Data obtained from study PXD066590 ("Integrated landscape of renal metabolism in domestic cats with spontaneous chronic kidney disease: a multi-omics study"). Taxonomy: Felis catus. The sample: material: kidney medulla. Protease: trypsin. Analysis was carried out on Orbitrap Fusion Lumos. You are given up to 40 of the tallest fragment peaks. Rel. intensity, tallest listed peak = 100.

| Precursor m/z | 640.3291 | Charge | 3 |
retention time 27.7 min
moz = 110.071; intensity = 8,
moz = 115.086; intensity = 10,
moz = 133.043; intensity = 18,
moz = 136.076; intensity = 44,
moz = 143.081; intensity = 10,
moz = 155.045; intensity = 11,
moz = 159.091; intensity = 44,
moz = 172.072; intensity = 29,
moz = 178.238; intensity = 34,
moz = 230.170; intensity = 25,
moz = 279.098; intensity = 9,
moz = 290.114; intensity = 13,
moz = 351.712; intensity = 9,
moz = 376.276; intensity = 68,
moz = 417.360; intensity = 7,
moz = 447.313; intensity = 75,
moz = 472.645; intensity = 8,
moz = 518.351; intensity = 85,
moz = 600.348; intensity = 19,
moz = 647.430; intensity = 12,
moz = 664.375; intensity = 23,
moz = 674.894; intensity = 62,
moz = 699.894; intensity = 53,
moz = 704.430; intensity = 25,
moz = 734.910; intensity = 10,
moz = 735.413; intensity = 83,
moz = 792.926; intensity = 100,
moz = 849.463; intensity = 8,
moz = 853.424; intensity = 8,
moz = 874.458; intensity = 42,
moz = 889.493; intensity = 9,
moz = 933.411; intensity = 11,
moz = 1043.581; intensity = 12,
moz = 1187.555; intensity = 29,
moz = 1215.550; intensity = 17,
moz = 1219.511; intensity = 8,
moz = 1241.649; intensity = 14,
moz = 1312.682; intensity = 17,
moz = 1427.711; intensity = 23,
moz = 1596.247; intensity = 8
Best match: GNYDAAQRGPGGAWAAK(tmt)
How sure: high
Runners-up: n/a
Molecular formula: C81[13C]4H128N25[15N]O25
Calculated mass: 1917.9648 Da
Share of listed intensity explained: 75%
Bond coverage: 12 of 16
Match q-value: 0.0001
Neutral mass: 1917.965 Da
Stretches of unproven order: G1-N2, P10-A13
Identified fragments: [(376.276, "y(1)"), (447.313, "y(2)"), (518.351, "y(3)"), (704.430, "y(4)"), (1043.581, "y(9)"), (600.348, "y(10)++"), (664.375, "y(11)++"), (699.894, "y(12)++"), (735.413, "y(13)++"), (792.926, "y(14)++"), (874.458, "y(15)++"), (172.072, "b(2)"), (933.411, "b(9)"), (1215.550, "b(13)"), (155.045, "b(2)-NH3"), (1187.555, "a(13)"), (115.086, "internal-AA-CO"), (143.081, "internal-AA"), (279.098, "internal-YD"), (136.076, "imm Y"), (159.091, "imm W"), (230.170, "tag ion")]